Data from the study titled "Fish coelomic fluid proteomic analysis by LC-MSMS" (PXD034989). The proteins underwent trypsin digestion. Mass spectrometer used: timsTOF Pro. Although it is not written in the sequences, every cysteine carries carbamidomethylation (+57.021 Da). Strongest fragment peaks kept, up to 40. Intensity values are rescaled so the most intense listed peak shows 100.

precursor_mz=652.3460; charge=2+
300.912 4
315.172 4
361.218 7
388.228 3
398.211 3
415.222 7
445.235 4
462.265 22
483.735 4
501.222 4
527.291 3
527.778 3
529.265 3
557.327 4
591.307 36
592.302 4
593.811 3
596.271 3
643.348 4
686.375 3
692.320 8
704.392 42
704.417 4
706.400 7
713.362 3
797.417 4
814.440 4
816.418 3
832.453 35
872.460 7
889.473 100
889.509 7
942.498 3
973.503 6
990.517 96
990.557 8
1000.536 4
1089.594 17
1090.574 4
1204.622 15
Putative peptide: VDVTGQLETSVR
Probability correct: 0.99
Modifications: none | Chemical formula: C54H94N16O21 | Mass error: -0.4 ppm | Share of listed intensity explained: 79% | Cleavages seen: 9 of 11 | Protein match: Complement component c3b, tandem duplicate 2 (LOC116065646, A0A8C9XMR8) | Protein positions: 527-538 | Order not shown by the fragments: S10-R12
Peak labels: 889.473: y8; 990.517: y9; 704.392: y6; 591.307: y5; 832.453: y7; 462.265: y4; 1089.594: y10; 1204.622: y11; 361.218: y3; 415.222: b4; 973.503: y9-17; 445.235: y8^2; 814.440: y7-18; 643.348: precursor-18^2; 686.375: y6-18; 593.811: y11-18^2